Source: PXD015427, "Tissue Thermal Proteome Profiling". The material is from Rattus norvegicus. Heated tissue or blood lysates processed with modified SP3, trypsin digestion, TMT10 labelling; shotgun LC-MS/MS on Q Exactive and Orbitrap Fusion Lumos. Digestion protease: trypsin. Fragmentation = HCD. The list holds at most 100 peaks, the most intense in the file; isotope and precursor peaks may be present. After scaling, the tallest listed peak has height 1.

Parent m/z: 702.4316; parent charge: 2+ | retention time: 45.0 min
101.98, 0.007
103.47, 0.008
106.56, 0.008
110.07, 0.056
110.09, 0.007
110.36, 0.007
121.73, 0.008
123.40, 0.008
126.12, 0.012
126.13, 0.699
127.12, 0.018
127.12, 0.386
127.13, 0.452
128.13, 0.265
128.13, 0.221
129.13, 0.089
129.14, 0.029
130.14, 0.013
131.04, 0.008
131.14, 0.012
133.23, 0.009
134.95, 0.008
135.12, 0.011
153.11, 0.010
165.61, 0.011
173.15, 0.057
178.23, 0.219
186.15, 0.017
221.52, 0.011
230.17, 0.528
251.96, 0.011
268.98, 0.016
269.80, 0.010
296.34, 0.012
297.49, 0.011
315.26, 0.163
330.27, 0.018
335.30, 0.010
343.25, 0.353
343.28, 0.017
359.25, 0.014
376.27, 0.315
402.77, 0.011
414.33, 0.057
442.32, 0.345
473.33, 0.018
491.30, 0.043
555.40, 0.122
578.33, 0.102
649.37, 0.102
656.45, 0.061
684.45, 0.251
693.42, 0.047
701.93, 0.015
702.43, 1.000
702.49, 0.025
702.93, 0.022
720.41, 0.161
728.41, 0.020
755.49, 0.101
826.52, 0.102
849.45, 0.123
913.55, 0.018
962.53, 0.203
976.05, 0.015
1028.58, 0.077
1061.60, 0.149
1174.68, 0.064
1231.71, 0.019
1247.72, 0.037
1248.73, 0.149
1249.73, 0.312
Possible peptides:
#1 (+229.16)-LVLEAASDK(+229.16) 0.99
Modifications: a TMT 6/10/11-plex tag on the N-terminus and a TMT 6/10/11-plex tag on K9
Formula: C57[13C]8H112N12[15N]2O19
Calculated mass: 1402.8437 Da
Bond coverage: 8 of 8
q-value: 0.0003
Measured neutral mass: 1402.849 Da
Residues the ladder does not order: none
Assignments: 126.12 tag reporter | 126.13 tag reporter | 127.12 tag reporter | 127.12 tag reporter | 127.13 tag reporter | 128.13 tag reporter | 128.13 tag reporter | 129.13 tag reporter | 129.14 tag reporter | 130.14 tag reporter | 131.14 tag reporter | 230.17 cleaved tag | 315.26 a1 | 343.25 b1 | 359.25 y1-NH3 | 376.27 y1 | 414.33 a2 | 442.32 b2 | 491.30 y2 | 555.40 b3 | 578.33 y3 | 649.37 y4 | 656.45 a4 | 684.45 b4 | 693.42 parent-H2O(2+) | 702.43 parent(2+) | 702.93 parent(2+) 13C | 720.41 y5 | 755.49 b5 | 826.52 b6 | 849.45 y6 | 913.55 b7 | 962.53 y7 | 1028.58 b8 | 1061.60 y8